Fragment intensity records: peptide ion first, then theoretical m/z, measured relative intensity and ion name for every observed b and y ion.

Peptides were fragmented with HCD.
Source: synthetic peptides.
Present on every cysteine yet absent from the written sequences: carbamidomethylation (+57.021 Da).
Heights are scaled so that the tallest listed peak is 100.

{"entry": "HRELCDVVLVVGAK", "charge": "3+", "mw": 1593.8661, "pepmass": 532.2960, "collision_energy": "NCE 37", "Mz": [147.113, 147.587, 212.109, 218.150, 268.651, 275.171, 294.167, 348.666, 374.240, 406.179, 423.210, 455.714, 473.308, 505.248, 536.294, 561.790, 586.392, 611.324, 685.461, 696.325, 784.529, 811.352, 899.556, 910.420, 1009.488, 1122.572, 1221.641], "h": [11, 1, 4, 6, 5, 23, 3, 9, 25, 100, 3, 26, 16, 12, 5, 6, 24, 1, 17, 2, 3, 43, 2, 14, 9, 4, 1], "ion": ["y1", "b2^2", "b3^2", "y2", "b4^2", "y3", "b2", "b5^2", "y4", "b6^2", "b3", "b7^2", "y5", "b8^2", "b4", "b9^2", "y6", "b10^2", "y7", "b5", "y8", "b6", "y9", "b7", "b8", "b9", "b10"]}

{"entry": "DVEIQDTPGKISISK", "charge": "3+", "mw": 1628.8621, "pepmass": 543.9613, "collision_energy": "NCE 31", "Mz": [147.113, 215.103, 234.145, 344.145, 347.229, 415.261, 434.261, 465.785, 523.298, 547.345, 587.327, 643.869, 708.391, 732.461, 757.925, 829.514, 930.562, 1045.589, 1173.647], "h": [20, 74, 27, 33, 4, 28, 15, 19, 16, 10, 55, 64, 100, 8, 3, 76, 25, 35, 11], "ion": ["y1", "b2", "y2", "b3", "y3", "y8^2", "y4", "y9^2", "y10^2", "y5", "y11^2", "y12^2", "y13^2", "y7", "y14^2", "y8", "y9", "y10", "y11"]}

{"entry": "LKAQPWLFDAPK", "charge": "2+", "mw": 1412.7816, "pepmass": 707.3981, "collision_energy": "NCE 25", "Mz": [147.113, 242.186, 244.166, 313.223, 315.203, 430.230, 441.282, 487.261, 538.335, 550.300, 551.290, 577.298, 585.819, 650.856, 690.382, 724.414, 837.498, 876.461, 973.514, 984.567, 1099.594, 1101.573, 1170.631, 1172.610], "h": [2, 41, 21, 10, 21, 5, 24, 4, 2, 1, 1, 8, 1, 25, 7, 2, 4, 4, 100, 1, 14, 14, 12, 69], "ion": ["y1", "b2", "y2", "b3", "y3", "y4", "b4", "y8^2", "b5", "b9^2", "y9^2", "y5", "b10^2", "y11^2", "y6", "b6", "b7", "y7", "y8", "b8", "b9", "y9", "b10", "y10"]}